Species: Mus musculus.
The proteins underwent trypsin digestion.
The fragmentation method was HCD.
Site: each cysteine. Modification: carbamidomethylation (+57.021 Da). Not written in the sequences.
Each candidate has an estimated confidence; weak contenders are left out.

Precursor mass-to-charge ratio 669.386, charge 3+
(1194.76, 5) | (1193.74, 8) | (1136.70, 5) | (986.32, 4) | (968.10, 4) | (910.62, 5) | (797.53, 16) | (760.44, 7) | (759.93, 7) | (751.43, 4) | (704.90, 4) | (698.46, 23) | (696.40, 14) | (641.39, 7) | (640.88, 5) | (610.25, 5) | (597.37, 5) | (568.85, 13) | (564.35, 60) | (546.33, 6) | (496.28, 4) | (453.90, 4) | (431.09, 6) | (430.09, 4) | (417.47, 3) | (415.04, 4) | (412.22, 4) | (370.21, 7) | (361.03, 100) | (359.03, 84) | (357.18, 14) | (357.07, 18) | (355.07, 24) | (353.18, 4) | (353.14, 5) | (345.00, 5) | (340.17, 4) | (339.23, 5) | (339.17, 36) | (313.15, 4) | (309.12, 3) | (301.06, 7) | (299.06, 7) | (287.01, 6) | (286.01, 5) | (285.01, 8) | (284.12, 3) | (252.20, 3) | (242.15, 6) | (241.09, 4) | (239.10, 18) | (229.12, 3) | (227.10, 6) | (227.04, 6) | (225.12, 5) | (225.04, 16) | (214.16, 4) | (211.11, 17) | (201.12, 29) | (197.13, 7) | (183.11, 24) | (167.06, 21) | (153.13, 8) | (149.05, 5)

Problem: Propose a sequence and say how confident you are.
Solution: EVQLQQSGPELVK(+6)PGASVK(+6) (99%)

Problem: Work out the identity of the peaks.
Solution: y1 +K(+6) 153.13 | y2 +V 252.20 | y3 +S 339.23 | y6 +PGA 564.35 | y7 +K(+6) 698.46 | y8 +V 797.53 | y9 +L 910.62 | y11 +PE 1136.70 | y11++ 568.85 | y12 +G 1193.74 | y12++ 597.37 | y13++ +S 640.88 | y14++ +Q 704.90 | b2 +EV 229.12 | b3 +Q 357.18 | y6-H2O 546.33 | y14-NH3++ 696.40 | y15-H2O++ 759.93 | y15-NH3++ 760.44 | b2-H2O 211.11 | b3-H2O 339.17 | a2 201.12 | int GPE 284.12 | int PGAS 313.15 | int QLQ 370.21 | int PGASV 412.22 | y13++ isotope 641.39

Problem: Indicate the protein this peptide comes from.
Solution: Ig heavy chain V region AC38 205.12 (P06330), residues 1 to 19; the same sequence is also encoded elsewhere (other genes: 15).

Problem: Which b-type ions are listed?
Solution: b2 and b3.

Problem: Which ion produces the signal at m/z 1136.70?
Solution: The signal at m/z 1136.70 is annotated y11: the last 11 residues (PELVKPGASVK), charge 1+.